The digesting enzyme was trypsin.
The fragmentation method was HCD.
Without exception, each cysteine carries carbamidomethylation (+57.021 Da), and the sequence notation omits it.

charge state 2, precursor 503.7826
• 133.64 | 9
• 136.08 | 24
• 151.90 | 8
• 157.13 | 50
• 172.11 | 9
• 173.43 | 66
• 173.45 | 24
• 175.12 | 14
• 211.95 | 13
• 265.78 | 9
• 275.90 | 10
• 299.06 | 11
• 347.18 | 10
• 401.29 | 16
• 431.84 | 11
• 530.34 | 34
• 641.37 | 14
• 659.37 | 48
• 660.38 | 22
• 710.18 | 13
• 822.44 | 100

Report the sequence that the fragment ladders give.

The precursor, m/z 503.7826 with charge state 2+, has neutral mass 1005.551 Da.

Series: y; read from: C-terminus; start: water plus a proton (19.018):
y1 175.12: +156.10 = R
y3 401.29: +226.17 = possibly L/I + L/I
y4 530.34: +129.05 = E
y5 659.37: +129.03 = E
y6 822.44: +163.07 = Y
The gap from the last y ion to the whole peptide (MH+) is 184.12, which corresponds to possibly A + L/I

Result: (184.12 Da)YEE(226.17 Da)R, incomplete where a mass is shown.

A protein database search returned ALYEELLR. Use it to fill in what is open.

AL weighs 184.121, for the gap of 184.12.
LL weighs 226.168, for the gap of 226.17.
Its calculated mass is 1005.549 Da, and the precursor gives 1005.551.

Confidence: 99%
Annotation: 822.44 y6, 157.13 a2, 659.37 y5, 530.34 y4, 136.08 imm Y, 401.29 y3, 641.37 y5-H2O, 175.12 y1